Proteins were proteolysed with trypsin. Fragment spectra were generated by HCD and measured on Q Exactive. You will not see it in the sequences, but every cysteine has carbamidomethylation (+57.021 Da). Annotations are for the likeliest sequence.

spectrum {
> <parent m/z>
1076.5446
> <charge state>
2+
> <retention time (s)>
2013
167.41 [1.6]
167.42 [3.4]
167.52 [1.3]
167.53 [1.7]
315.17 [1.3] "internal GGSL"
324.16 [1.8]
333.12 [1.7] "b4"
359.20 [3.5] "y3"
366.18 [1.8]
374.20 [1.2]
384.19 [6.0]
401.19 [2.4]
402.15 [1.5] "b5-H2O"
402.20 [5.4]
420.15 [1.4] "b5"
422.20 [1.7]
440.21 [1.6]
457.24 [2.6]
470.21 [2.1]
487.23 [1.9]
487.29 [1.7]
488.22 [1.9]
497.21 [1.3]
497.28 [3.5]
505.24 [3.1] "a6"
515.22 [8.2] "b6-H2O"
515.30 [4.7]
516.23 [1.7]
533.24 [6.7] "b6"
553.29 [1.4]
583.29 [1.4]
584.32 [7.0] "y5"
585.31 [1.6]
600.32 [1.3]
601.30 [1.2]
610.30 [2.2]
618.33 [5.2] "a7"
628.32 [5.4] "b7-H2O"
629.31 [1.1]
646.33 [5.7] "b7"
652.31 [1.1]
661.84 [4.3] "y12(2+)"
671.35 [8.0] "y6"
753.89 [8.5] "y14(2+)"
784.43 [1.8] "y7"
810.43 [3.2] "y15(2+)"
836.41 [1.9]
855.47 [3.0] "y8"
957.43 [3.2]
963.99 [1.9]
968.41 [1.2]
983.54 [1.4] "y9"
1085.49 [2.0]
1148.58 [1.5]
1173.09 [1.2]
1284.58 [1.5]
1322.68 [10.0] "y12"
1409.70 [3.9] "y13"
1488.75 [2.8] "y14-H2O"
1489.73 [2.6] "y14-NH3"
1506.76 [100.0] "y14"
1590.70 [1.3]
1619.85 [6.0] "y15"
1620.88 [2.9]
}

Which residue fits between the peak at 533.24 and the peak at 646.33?
With a residue mass of 113.08, leucine or isoleucine (L/I) matches the gap of 113.09.

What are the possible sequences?
MSGGSLIPSPNQQALSPQPSR [99%]

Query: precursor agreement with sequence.
The mass error is +0.2 ppm, as the calculated m/z is 1076.5444.

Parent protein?
Mitochondrial antiviral-signaling protein (Mavs, Q8VCF0), residues 171 to 191.